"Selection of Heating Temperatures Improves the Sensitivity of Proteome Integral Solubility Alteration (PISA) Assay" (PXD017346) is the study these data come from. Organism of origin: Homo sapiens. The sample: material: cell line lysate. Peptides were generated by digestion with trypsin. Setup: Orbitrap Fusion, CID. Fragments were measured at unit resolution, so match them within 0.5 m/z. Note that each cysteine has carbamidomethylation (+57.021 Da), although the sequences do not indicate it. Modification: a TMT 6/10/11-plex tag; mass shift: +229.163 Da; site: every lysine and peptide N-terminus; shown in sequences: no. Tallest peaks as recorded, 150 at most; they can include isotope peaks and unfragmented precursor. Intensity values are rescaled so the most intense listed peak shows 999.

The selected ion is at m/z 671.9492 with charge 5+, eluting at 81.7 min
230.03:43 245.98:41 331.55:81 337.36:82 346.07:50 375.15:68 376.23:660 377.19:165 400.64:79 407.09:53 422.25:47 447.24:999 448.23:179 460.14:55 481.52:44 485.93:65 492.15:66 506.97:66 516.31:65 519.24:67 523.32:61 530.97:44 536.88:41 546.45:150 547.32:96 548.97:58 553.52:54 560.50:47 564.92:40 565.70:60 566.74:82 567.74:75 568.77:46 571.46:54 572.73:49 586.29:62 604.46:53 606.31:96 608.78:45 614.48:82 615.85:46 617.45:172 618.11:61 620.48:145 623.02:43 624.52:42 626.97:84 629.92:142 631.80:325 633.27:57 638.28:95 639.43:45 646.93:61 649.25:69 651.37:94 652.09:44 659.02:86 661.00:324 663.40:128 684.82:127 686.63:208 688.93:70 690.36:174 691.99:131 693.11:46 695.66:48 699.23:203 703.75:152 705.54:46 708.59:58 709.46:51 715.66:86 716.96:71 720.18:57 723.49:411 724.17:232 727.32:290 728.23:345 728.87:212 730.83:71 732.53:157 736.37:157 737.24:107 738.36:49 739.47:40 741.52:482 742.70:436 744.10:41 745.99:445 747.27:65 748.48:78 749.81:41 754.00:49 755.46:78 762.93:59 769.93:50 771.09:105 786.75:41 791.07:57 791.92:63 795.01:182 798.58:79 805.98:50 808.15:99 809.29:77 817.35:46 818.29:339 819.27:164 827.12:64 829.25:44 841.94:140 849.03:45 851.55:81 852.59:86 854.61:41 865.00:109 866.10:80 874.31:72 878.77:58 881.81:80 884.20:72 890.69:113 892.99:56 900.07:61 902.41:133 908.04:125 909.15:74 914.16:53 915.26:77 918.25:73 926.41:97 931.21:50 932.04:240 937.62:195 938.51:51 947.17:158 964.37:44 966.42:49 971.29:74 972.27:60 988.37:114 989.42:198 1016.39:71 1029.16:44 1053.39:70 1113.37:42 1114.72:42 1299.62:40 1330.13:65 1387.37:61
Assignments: y1 +K 376.23, y2 +A 447.24, y3 +V 546.45, y9++ 566.74, y12++ +TET 732.53, b2 +FD 492.15, b4 +PT 690.36, b5 +Q 818.29, b10++ 741.52, b13++ +IQG 890.69, b14++ +L 947.17, y4 or y10++ 617.45, y2 isotope 448.23, b5 isotope 819.27
Call: FDPTQFQDCIIQGLTETGTDLEAVAK, probability 99%
Modifications: only the fixed ones
Monoisotopic mass: 3354.7059 Da
Mass error: +1.1 ppm
Cleavages seen: 10 of 25
From protein: eIF5-mimic protein 2 (BZW1, Q7L1Q6)
Residues: 27-52
Measured neutral mass: 3354.710 Da
Residues whose order the peaks leave open: F1-D2, P3-T4, F6-I10, I11-G13, T15-T17, G18-A23